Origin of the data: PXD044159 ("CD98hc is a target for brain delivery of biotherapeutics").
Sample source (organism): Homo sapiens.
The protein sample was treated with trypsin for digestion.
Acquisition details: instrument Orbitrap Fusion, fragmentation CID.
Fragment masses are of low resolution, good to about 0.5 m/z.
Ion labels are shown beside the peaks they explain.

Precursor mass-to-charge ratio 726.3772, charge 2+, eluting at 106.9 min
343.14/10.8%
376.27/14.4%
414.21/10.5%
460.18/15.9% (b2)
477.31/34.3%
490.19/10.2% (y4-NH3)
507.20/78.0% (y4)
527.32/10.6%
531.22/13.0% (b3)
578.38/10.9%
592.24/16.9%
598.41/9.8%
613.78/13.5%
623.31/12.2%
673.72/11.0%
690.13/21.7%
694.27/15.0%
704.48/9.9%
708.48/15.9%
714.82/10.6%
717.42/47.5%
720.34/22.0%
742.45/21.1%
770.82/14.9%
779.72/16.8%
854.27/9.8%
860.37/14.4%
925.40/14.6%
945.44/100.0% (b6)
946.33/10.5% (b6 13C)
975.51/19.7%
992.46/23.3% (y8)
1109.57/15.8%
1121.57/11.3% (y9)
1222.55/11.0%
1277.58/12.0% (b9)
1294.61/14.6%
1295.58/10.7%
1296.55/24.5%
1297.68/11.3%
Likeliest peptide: [TMT6plex]-TEAWLDNFAR (0.99)
PTMs: a TMT 6/10/11-plex tag on the N-terminus
Formula: C63[13C]4H99N16[15N]O19
Error: -0.6 ppm
Taxon: Homo sapiens
Order taken from the database: W4-D6, N7-A9